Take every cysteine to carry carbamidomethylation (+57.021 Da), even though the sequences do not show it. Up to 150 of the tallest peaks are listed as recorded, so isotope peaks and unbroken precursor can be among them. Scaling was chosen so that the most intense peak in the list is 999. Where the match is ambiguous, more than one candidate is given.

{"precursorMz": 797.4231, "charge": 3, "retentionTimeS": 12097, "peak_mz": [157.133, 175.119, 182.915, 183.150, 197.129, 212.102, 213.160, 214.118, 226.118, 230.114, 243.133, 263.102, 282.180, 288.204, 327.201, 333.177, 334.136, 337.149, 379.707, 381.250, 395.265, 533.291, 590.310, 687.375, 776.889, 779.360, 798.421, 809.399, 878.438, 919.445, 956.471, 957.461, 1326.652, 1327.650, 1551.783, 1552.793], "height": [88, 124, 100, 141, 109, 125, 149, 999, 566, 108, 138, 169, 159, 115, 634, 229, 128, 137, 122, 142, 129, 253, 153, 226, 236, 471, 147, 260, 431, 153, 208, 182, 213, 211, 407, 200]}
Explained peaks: y_3 (333.177); y_5 (533.291); y_7 (809.399); y_8 (956.471); y_11 (1326.652); b_2 (214.118); b_3 (327.201); internal TQ-H2O (212.102); internal QP (226.118); internal TQ (230.114); internal LE (243.133); y_11 13C (1327.650)
Proposed sequence: VNLLGLTQPQLEQFFESIGEK (very likely, 90%)
Formula: C109H172N26O34 | Calculated mass: 2389.2529 Da | Explained intensity: 47% | Bond coverage: 7 of 20 | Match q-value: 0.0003 | Protein match: Dual-specificity RNA methyltransferase RlmN (rlmN, Q51385) | Protein positions: 9-29 | Species: Pseudomonas aeruginosa | Observed mass: 2389.247 Da | Stretches of unproven order: V1-N2, L4-Q10, L11-Q13, F15-E16, S17-I18, G19-K21

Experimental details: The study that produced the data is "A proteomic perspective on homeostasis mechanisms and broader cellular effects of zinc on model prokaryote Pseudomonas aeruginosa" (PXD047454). Organism of origin: Pseudomonas aeruginosa PAO1. Recorded for this sample: material: cells; medium: M9 minimal medium; time: 16 h (mid-log phase). Proteolysis: trypsin. Recorded on Q Exactive.